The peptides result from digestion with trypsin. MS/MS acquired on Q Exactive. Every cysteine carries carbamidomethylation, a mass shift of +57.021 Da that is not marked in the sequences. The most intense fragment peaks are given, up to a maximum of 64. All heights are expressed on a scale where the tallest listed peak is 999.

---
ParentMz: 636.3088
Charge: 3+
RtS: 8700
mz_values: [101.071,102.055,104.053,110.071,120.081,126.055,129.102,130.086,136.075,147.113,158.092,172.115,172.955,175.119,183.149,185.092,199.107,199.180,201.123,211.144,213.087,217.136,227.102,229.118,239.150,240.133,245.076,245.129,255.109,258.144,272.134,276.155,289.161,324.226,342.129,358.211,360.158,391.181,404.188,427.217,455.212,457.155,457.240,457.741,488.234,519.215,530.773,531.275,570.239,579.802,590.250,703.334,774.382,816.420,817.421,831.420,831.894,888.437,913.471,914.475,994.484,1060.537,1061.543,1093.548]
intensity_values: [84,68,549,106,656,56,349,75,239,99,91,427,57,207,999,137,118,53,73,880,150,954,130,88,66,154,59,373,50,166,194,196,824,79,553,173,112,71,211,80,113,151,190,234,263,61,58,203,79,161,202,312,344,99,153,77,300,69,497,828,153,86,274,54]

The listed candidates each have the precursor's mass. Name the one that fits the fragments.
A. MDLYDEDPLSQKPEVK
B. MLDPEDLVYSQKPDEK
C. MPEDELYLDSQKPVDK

Candidate B, MLDPEDLVYSQKPDEK. How many b and y ions match? 4 for A, 12 for B and 2 for C.

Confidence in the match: confident
Peak annotations: y1 +K (147.113); y2 +E (276.155); y3 +D (391.181); y4 +P (488.234); y7 +SQK (831.420); y8 +Y (994.484); y9 +V (1093.548); y13^2 (774.382); y14^2 +D (831.894); y15^2 +L (888.437); b2 +ML (245.129); b3 +D (360.158); y1-H2O (129.102); y1-NH3 (130.086); y2-H2O (258.144); a2 (217.136); internal DPE (342.129); internal LDPE (455.212); internal DPED (457.155); Imm-Q (101.071); Imm-E (102.055); Imm-M (104.053); Imm-Y (136.075)